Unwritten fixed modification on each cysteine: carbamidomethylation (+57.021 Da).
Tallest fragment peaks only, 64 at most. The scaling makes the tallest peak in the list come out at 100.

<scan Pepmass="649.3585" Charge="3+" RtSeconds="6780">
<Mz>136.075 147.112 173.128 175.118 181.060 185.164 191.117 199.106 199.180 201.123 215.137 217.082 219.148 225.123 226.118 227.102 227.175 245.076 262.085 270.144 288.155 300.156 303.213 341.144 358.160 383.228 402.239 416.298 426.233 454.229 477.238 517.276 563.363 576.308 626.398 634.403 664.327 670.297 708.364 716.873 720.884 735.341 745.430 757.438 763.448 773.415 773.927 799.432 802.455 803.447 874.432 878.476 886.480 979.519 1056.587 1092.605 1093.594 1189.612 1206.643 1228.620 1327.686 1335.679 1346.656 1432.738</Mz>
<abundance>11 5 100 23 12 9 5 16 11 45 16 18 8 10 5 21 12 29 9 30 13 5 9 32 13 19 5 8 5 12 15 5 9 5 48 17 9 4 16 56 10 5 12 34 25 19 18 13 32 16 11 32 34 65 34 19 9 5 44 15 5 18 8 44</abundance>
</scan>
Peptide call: SLSILPENLTDEAFIKR [almost certain]
Modified residues: none; Formula: C87H144N22O28; Matched intensity: 68%; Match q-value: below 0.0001; From protein: non-specific serine/threonine protein kinase (MEDL_40619, A0A8S3TA27); Position in protein: 307-323; Taxon: Mytilus edulis
Fragment matches:
* 173.128 = a2+
* 175.118 = y1+
* 199.106 = internal-PE-CO
* 199.180 = internal-IL-CO
* 201.123 = b2+
* 215.137 = internal-LT
* 217.082 = internal-TD
* 227.102 = internal-PE
* 227.175 = internal-IL
* 245.076 = internal-DE
* 270.144 = b3-H2O+
* 288.155 = b3+
* 303.213 = y2+
* 341.144 = internal-PEN
* 383.228 = b4-H2O+
* 416.298 = y3+
* 454.229 = internal-LPEN
* 563.363 = y4+
* 634.403 = y5+
* 708.364 = y12-NH3++
* 716.873 = y12++
* 745.430 = y6-H2O+
* 763.448 = y6+
* 773.415 = y13++
* 878.476 = y7+
* 886.480 = b16++
* 979.519 = y8+
* 1092.605 = y9+
* 1189.612 = y10-NH3+
* 1206.643 = y10+
* 1335.679 = y11+
* 1432.738 = y12+

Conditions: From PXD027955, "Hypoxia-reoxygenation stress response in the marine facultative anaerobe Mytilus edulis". Sampled organism(s): Mytilus edulis. Sample conditions: material: digestive gland mitochondria; extract: phosphoprotein enrichment; treatment: normoxic control. The digesting enzyme was trypsin. The instrument was Q Exactive.